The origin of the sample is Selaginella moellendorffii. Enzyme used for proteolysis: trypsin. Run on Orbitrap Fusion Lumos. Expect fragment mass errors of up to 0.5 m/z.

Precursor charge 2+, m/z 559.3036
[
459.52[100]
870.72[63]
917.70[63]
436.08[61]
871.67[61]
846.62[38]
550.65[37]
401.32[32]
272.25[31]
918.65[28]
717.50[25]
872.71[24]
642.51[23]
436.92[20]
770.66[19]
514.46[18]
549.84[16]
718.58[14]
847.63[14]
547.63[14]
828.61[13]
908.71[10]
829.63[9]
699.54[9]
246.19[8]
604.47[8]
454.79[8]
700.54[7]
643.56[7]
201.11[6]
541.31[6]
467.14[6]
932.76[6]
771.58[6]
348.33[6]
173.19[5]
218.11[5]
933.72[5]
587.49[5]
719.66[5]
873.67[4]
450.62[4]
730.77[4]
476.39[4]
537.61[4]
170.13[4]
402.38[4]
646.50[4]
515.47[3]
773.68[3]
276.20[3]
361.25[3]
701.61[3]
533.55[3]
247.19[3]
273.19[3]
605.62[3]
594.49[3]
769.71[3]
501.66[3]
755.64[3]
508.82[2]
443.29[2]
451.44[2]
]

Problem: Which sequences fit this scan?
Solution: TVFQQLEPR (near certain, 99%)

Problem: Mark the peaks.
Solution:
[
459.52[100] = y7(2+)
870.72[63] = ?
917.70[63] = y7
436.08[61] = ?
871.67[61] = ?
846.62[38] = b7
550.65[37] = prec-18(2+)
401.32[32] = y3
272.25[31] = y2
918.65[28] = y7 isotope
717.50[25] = b6
872.71[24] = ?
642.51[23] = y5
436.92[20] = ?
770.66[19] = y6
514.46[18] = y4
549.84[16] = ?
718.58[14] = b6 isotope
847.63[14] = b7 isotope
547.63[14] = ?
828.61[13] = b7-18
908.71[10] = ?
829.63[9] = ?
699.54[9] = b6-18
246.19[8] = ?
604.47[8] = b5
454.79[8] = ?
700.54[7] = ?
643.56[7] = y5 isotope
201.11[6] = ?
541.31[6] = ?
467.14[6] = ?
932.76[6] = ?
771.58[6] = y6 isotope
348.33[6] = b3
173.19[5] = a2
218.11[5] = ?
933.72[5] = ?
587.49[5] = b5-17
719.66[5] = ?
873.67[4] = ?
450.62[4] = ?
730.77[4] = ?
476.39[4] = b4
537.61[4] = ?
170.13[4] = ?
402.38[4] = y3 isotope
646.50[4] = ?
515.47[3] = y4 isotope
773.68[3] = ?
276.20[3] = ?
361.25[3] = ?
701.61[3] = ?
533.55[3] = ?
247.19[3] = ?
273.19[3] = ?
605.62[3] = b5 isotope
594.49[3] = ?
769.71[3] = ?
501.66[3] = ?
755.64[3] = ?
508.82[2] = ?
443.29[2] = ?
451.44[2] = ?
]